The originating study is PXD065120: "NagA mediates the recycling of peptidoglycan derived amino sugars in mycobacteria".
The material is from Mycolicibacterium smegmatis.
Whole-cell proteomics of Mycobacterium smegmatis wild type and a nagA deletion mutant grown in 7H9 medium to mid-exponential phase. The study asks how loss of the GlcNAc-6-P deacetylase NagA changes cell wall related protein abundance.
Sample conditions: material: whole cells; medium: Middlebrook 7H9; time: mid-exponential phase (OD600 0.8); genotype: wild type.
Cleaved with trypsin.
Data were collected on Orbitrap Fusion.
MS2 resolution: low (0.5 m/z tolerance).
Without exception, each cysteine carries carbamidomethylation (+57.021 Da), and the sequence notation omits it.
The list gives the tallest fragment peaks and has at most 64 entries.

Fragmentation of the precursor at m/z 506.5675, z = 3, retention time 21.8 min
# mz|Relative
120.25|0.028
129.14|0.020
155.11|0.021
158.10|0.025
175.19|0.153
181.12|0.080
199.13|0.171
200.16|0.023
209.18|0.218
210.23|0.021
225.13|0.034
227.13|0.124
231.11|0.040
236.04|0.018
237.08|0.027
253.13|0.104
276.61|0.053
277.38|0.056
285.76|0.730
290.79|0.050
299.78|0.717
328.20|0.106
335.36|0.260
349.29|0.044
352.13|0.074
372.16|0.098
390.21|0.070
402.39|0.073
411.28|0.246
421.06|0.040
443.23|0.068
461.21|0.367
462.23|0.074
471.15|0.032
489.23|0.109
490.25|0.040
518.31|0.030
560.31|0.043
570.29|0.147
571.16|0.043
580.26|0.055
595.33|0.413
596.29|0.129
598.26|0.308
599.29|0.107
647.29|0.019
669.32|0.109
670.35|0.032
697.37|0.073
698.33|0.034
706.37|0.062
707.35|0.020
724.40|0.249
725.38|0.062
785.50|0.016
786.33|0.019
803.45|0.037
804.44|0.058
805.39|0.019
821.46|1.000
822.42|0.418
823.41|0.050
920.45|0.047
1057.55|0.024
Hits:
* HAHDHVPESGFER [0.99]
Formula: C65H92N22O21
Bond coverage: 7 of 12
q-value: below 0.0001
Protein: Iron-sulfur-binding reductase (MSMEI_0673, I7FE09)
Location: 369-381
Protein's organism: Mycolicibacterium smegmatis
Ion assignments: 120.25 -> F immonium, 175.19 -> y1, 181.12 -> a2, 209.18 -> b2, 299.78 -> b5 2+, 328.20 -> b3-H2O, 349.29 -> b6 2+, 411.28 -> y7 2+, 443.23 -> b4-H2O, 461.21 -> b4, 570.29 -> a5, 580.26 -> b5-H2O, 595.33 -> y5, 596.29 -> y5 iso1, 598.26 -> b5, 599.29 -> b5 iso1, 697.37 -> b6, 698.33 -> b6 iso1, 706.37 -> y6-H2O, 707.35 -> y6-H2O iso1, 724.40 -> y6, 725.38 -> y6 iso1, 803.45 -> y7-H2O, 804.44 -> y7-NH3, 805.39 -> y7-NH3 iso1, 821.46 -> y7, 822.42 -> y7 iso1, 920.45 -> y8, 1057.55 -> y9